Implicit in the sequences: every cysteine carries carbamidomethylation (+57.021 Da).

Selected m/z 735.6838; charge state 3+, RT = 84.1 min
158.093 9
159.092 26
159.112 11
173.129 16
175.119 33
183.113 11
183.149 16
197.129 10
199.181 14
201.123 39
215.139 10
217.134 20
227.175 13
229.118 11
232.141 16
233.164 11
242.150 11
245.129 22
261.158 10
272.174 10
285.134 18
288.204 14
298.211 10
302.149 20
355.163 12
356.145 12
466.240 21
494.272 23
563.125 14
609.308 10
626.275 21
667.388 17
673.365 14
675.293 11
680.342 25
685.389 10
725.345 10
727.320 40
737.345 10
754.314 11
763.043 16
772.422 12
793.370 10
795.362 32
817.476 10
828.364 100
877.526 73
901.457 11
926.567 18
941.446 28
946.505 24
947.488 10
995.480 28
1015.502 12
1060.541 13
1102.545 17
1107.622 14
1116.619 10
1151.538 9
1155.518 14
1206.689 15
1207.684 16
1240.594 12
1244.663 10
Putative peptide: ATFLESCGVADLITTCYAGR, high, 90%
Error: +2.4 ppm
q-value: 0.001
Neutral mass: 2204.030 Da
Residues whose order the peaks leave open: A1-V9, A10-L12, Y17-A18
Fragment ions:
m/z 158.09: y1-NH3
m/z 175.12: y1
m/z 232.14: y2
m/z 302.15: b3-H2O
m/z 355.16: y6-H2O^2+
m/z 466.24: y4
m/z 626.28: y5
m/z 727.32: y6
m/z 828.36: y7
m/z 941.45: y8
m/z 1151.54: y10-H2O
m/z 1240.59: y11

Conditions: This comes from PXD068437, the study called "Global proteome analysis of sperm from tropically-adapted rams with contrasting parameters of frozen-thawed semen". Sample species: Ovis aries. The protease used was trypsin. Acquisition was done on Q Exactive Plus.